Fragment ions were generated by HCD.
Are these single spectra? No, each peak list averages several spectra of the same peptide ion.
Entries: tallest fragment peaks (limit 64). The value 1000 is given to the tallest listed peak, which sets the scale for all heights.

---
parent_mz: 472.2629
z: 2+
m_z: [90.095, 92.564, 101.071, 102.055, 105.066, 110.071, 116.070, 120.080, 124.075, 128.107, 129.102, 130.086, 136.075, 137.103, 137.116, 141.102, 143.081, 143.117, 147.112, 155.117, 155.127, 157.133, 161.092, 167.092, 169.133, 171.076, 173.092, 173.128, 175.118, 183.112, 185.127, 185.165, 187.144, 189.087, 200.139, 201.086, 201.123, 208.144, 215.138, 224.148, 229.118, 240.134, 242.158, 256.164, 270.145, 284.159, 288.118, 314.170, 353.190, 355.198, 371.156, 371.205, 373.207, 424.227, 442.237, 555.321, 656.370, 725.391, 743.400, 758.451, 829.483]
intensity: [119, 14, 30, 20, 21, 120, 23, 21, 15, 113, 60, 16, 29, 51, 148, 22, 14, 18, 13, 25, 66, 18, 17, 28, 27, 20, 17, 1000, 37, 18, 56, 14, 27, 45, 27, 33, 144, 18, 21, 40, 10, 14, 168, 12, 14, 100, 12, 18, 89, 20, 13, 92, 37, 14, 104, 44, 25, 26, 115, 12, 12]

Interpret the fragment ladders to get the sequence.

The precursor's neutral mass is 942.511 Da, given m/z 472.2629 and charge 2+.

y series read C-terminus first; origin at water plus a proton (19.018):
y1 155.127: +136.109 = K(+8.01)
y2 242.158: +87.031 = S
y3 371.205: +129.047 = E
y4 442.237: +71.032 = A
y5 555.321: +113.084 = L/I
y6 656.370: +101.049 = T
y7 743.400: +87.030 = S
Spacing between the final y ion and MH+: 200.12 = a gap that could be L/I + S, or T + V

Combined: (200.12 Da)STLAESK(+8.01). These steps give only the mass of each gap. Read L as L or I.

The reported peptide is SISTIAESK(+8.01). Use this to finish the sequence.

SI accounts for the 200.12 gap (calc. 200.116).
The peptide's calculated mass is 942.511 Da.

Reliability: confident, 99%
Peak assignments: 155.127 = y1+ +K(+8.01), 242.158 = y2+ +S, 371.205 = y3+ +E, 442.237 = y4+ +A, 555.321 = y5+ +I, 656.370 = y6+ +T, 743.400 = y7+ +S, 201.123 = b2+ +SI, 137.116 = y1-H2O+, 224.148 = y2-H2O+, 353.190 = y3-H2O+, 424.227 = y4-H2O+, 725.391 = y7-H2O+, 183.112 = b2-H2O+, 270.145 = b3-H2O+, 173.128 = a2+, 157.133 = internal IA-CO, 161.092 = internal ST-CO, 171.076 = internal ST-H2O, 173.092 = internal AE-CO, 185.127 = internal IA, 187.144 = internal TI-CO, 189.087 = internal ST, 201.086 = internal AE, 215.138 = internal TI, 288.118 = internal AES, 314.170 = internal IAE, 373.207 = internal STIA, 102.055 = imm. E